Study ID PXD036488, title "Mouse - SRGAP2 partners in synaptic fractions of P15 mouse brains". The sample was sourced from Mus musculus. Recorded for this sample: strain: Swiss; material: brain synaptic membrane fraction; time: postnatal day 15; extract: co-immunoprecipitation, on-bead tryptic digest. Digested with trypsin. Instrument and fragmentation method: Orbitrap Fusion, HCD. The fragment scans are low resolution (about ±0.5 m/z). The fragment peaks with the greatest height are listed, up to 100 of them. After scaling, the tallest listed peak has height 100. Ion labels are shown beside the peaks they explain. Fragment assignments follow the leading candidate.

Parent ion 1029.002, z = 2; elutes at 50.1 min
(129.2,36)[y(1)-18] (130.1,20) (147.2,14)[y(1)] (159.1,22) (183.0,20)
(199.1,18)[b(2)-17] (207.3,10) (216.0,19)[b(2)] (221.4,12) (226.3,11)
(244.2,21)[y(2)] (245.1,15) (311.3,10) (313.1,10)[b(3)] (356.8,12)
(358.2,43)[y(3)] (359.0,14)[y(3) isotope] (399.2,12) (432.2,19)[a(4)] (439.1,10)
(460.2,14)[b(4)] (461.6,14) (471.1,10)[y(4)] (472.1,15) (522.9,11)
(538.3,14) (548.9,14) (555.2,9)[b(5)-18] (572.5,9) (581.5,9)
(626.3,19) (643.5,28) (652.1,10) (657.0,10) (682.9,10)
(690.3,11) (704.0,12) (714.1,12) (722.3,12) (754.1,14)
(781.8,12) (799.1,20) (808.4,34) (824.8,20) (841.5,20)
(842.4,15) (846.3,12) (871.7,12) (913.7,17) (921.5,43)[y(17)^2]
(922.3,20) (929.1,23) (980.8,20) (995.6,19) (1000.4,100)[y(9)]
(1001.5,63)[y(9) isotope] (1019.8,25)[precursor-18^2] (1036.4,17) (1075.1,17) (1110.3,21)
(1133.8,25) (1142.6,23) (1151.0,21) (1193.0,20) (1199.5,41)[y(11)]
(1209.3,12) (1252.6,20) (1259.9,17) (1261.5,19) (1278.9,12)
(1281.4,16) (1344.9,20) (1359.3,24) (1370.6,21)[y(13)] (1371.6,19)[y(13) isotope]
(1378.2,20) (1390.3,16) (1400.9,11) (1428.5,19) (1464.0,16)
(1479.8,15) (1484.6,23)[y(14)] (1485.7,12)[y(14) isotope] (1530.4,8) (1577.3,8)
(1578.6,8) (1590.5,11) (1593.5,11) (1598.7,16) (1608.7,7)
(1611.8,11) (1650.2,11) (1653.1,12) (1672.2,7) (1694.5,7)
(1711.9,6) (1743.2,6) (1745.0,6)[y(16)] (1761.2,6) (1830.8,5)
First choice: TNPFLNGNAQPSTDELNPK - confident
Formula: C88H137N25O32
Calculated mass: 2055.9861 Da
Matched intensity: 34%
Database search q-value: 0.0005
Protein: SH3 domain-binding protein 4 (Sh3bp4, Q921I6)
Location: 168-186
Observed mass: 2055.989 Da
Order not fixed by the main ion series: T1-N2, G7-N8, A9-Q10, P11-E15